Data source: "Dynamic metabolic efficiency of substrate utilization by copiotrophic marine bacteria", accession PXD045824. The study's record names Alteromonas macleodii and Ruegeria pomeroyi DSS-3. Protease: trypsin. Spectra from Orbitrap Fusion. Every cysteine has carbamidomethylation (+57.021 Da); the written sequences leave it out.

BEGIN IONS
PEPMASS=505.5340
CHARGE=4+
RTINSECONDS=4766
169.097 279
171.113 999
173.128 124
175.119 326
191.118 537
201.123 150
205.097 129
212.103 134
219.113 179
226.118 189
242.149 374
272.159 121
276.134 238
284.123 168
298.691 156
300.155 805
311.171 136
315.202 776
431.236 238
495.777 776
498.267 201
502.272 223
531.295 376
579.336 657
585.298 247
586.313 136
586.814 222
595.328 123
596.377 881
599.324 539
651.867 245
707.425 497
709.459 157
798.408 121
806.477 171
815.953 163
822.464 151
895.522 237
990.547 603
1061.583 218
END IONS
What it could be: {"AVAFGATVLQAPADKPHGLR": "confident, 99%"}
Chemical formula: C91H147N27O25; Theoretical neutral mass: 2018.1061 Da; Cleavages seen: 11 of 19; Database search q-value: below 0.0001; Protein match: VOC domain-containing protein (SPO3747, Q5LM17); Location: 102-121; Taxon: Ruegeria pomeroyi
Explained peaks: 169.097: internal AP | 171.113: b2 | 173.128: internal TV-CO | 175.119: y1 | 191.118: internal AF-CO | 201.123: internal TV | 205.097: internal FG | 219.113: internal AF | 242.149: b3 | 272.159: internal ATV | 276.134: internal AFG | 284.123: internal PAD | 495.777: y9^2 | 531.295: y10^2 | 579.336: y5 | 586.313: y11-H2O^2 | 586.814: y11-NH3^2 | 595.328: y11^2 | 651.867: y12^2 | 707.425: y6 | 815.953: y16^2 | 822.464: y7 | 990.547: y9 | 1061.583: y10
Looks chimeric with: LGELPALPAK/2 at m/z 504.81, with 300.155: b3 | 315.202: y3 | 596.377: y6 | 709.459: y7 | 895.522: y9